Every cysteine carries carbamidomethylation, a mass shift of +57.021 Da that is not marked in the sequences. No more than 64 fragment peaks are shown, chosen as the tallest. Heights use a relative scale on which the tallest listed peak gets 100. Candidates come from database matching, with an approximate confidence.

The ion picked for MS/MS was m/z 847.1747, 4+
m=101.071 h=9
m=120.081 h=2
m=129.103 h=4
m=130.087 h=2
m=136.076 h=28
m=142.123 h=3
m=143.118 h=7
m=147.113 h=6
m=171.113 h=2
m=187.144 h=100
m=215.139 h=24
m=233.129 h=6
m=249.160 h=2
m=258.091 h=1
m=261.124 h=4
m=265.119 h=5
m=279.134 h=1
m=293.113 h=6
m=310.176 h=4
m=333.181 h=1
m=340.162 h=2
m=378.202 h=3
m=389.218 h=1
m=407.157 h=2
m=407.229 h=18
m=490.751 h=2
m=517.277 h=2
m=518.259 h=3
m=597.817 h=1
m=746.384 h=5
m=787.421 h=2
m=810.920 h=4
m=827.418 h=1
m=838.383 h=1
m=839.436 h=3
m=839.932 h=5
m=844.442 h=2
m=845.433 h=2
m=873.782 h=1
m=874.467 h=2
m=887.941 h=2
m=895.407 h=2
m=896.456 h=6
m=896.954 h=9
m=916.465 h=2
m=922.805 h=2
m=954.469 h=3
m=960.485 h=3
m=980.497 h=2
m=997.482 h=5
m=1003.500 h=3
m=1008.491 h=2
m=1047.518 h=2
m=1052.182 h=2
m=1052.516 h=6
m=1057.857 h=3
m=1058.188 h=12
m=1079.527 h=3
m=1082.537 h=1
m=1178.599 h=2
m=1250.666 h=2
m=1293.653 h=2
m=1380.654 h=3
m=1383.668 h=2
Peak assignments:
mz,ion
147.113,y1 +K
310.176,y2 +Y
407.229,y3 +P
746.384,y6 +PNQ
1250.666,y10
810.920,y13^2+ +PCL
839.436,y14^2+ +G
896.456,y15^2+ +N
997.482,y17^2+ +SD
1082.537,y19^2+ +AV
960.485,y25^3+
1003.500,y26^3+ +E
1057.857,y27^3+ +Y
215.139,b2 +TL
378.202,b3 +Y
1052.516,b8
1293.653,b11 +GLA
129.103,y1-18
130.087,y1-17
389.218,y3-18
517.277,y4-18
518.259,y4-17
887.941,y15-17^2+
187.144,a2
143.118,internal GL-28
171.113,internal GL
233.129,internal PY-28
258.091,internal PC
261.124,internal PY
265.119,internal YE-28
293.113,internal YE
340.162,internal PNQ
407.157,internal YEN
101.071,imm Q
120.081,imm F
136.076,imm Y
839.932,y14^2+ M+1
896.954,y15^2+ M+1
Assignment: TLYENFQRGLAVSDNGPCLGYRKPNQPYK, probability 0.99
Modified residues: only the fixed ones; Theoretical neutral mass: 3384.6673 Da; Share of listed intensity explained: 83%; Cleavages seen: 15 of 28; Organism: Mus musculus

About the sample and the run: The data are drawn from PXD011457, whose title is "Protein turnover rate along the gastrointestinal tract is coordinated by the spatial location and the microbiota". Sample: Mus musculus. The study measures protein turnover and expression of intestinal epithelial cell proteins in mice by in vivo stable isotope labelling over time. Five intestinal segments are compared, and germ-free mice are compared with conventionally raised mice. Sample conditions: fraction: SAX fraction pH 3. Proteolysis: trypsin. Precursors were fragmented using HCD.